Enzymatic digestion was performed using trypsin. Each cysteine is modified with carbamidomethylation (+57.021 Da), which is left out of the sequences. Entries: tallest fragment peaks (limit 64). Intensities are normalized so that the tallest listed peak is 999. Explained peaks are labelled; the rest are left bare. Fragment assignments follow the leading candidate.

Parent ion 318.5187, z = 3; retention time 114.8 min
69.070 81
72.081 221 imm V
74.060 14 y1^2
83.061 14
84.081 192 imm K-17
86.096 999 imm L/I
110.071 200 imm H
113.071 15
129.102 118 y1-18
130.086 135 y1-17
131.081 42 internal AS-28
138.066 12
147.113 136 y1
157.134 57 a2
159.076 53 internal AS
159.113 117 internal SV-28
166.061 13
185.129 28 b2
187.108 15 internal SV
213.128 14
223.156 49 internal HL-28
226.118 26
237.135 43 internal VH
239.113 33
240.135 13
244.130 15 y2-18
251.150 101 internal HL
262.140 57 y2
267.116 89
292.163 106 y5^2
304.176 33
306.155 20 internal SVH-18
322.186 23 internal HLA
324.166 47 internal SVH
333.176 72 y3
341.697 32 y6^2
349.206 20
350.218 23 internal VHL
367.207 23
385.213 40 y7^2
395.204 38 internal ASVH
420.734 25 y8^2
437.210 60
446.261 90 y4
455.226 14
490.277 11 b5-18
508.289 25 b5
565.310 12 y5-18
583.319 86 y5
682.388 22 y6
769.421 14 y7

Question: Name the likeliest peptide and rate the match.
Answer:
1. IASVHLADK (confidence 99%)

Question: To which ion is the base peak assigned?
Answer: The ion at m/z 86.096 is imm L/I, corresponding to the immonium ion of leucine or isoleucine.

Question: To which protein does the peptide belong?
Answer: L-glutamate gamma-semialdehyde dehydrogenase (F7218_02085, A0A7K1NZN3, Helicobacter pylori), residues 535 to 543; number of other genes with the same peptide: 35.

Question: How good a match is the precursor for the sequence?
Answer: That is an error of +0.1 ppm, since the calculated m/z is 318.5187.